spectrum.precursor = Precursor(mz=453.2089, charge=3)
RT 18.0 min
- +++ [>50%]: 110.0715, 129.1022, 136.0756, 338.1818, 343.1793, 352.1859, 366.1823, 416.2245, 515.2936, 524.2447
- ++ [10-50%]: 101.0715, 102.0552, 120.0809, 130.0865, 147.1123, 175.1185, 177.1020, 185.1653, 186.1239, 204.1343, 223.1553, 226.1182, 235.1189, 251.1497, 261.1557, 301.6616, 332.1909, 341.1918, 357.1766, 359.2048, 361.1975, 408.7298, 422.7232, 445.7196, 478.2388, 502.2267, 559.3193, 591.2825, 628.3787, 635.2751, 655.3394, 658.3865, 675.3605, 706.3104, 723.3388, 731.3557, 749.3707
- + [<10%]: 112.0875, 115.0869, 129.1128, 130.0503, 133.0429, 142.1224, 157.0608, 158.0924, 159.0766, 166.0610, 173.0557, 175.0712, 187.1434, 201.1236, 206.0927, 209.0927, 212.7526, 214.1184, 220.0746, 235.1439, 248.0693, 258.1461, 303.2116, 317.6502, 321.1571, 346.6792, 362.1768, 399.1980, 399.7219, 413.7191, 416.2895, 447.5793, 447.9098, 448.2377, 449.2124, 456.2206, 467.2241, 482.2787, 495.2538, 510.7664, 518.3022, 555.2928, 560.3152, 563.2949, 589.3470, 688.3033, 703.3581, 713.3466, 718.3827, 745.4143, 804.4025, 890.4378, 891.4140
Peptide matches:
1. GFRTEDQGEYR (very high, 99%)
PTMs: none; Bonds covered: 7 of 10; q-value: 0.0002; From protein: Obscurin (Obscn, A2AAJ9); Taxon: Mus musculus; Neutral mass: 1356.605 Da; Stretches of unproven order: G1-R3, T4-E5
Marked peaks: 338.1818 y(2) | 524.2447 y(4) | 136.0756 imm. Y | 175.1185 y(1) | 120.0809 imm. F | 177.1020 a(2) | 635.2751 y(5)-17 | 706.3104 b(6) | 591.2825 b(5) | 102.0552 imm. E | 361.1975 b(3) | 101.0715 imm. Q | 502.2267 int. RTED | 321.1571 y(2)-17 | 158.0924 y(1)-17 | 467.2241 y(3) | 563.2949 a(5) | 317.6502 y(5)-18^2+ | 688.3033 b(6)-18 | 449.2124 y(3)-18 | 129.1128 imm. R | 112.0875 imm. R-17

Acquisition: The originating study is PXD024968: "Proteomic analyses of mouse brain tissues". Organism: Mus musculus. enzyme=trypsin. Instrument and fragmentation method: Q Exactive HF, HCD.